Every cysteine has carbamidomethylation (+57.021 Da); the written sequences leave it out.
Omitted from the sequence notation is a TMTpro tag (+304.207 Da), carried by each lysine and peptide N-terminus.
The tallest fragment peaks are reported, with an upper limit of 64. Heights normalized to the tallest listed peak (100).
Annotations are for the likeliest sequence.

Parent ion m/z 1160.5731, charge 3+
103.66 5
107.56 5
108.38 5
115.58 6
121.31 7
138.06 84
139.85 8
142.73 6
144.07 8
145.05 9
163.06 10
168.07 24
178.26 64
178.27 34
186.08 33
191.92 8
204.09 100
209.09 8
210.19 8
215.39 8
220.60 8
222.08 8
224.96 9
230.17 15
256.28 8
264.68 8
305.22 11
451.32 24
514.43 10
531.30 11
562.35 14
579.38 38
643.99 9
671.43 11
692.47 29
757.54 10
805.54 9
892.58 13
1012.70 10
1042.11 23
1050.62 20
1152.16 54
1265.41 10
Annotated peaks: 451.32: y1; 579.38: y2; 692.47: y3; 805.54: y4; 892.58: y5; 562.35: y2-NH3; 138.06: HexNAc fragment; 144.07: HexNAc fragment; 168.07: HexNAc-2H2O; 186.08: HexNAc-H2O; 204.09: HexNAc; 1050.62: Y0++; 1152.16: Y1++; 305.22: cleaved tag
Assignment: SIN(HexNAc2Hex6)VTGQGFSLIQK via the M+1 peak - 90%
Modified residues: an N-glycan of composition HexNAc2Hex6 on N3; Elemental formula: C134[13C]14H246N22[15N]4O67; Calculated monoisotopic mass: 3477.6993 Da; Share of listed intensity explained: 58%; Cleavages seen: 5 of 13; Measured neutral mass: 3478.697 Da (M+1 peak); Order not shown by the fragments: S1-F9

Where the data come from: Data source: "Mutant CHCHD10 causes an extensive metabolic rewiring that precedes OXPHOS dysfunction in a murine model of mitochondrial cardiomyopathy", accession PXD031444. Sample: Mus musculus. Conditions of this sample: material: heart. Peptides were produced with trypsin as the protease. Setup: Orbitrap Fusion Lumos, HCD.